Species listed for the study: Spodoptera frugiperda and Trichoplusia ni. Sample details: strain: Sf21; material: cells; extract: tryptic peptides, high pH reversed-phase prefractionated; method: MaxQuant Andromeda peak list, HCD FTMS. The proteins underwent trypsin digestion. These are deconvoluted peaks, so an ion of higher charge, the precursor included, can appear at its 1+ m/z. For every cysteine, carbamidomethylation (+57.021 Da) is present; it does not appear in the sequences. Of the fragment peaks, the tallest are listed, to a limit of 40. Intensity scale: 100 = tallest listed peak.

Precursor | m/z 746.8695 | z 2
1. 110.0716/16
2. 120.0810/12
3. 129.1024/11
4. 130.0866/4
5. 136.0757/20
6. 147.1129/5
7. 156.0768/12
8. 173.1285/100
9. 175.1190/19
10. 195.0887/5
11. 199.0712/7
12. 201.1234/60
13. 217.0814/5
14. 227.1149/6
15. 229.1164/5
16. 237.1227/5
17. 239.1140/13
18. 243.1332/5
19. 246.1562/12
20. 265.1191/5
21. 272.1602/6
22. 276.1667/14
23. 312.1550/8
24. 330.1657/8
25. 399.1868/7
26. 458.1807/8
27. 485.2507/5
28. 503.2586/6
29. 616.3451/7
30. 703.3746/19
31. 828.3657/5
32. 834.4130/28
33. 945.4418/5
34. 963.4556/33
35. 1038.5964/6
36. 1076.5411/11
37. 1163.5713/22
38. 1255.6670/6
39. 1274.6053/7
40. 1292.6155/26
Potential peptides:
* TVESLEMSLQEAR (0.99)
Theoretical neutral mass: 1491.7239 Da
Error: +0.4 ppm
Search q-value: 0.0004
Precursor neutral mass: 1491.724 Da
Order not fixed by the main ion series: T1-V2, Q10-E11
Identified fragments:
a2 173.1285
y1 175.1190
ES-18 internal 199.0712
b2 201.1234
ES internal 217.0814
VE internal 229.1164
LE internal 243.1332
y2 246.1562
b3-18 312.1550
b3 330.1657
b4-18 399.1868
y4-18 485.2507
y4 503.2586
y5 616.3451
y6 703.3746
y7 834.4130
y8-18 945.4418
y8 963.4556
y9 1076.5411
y10 1163.5713
y11-18 1274.6053
y11 1292.6155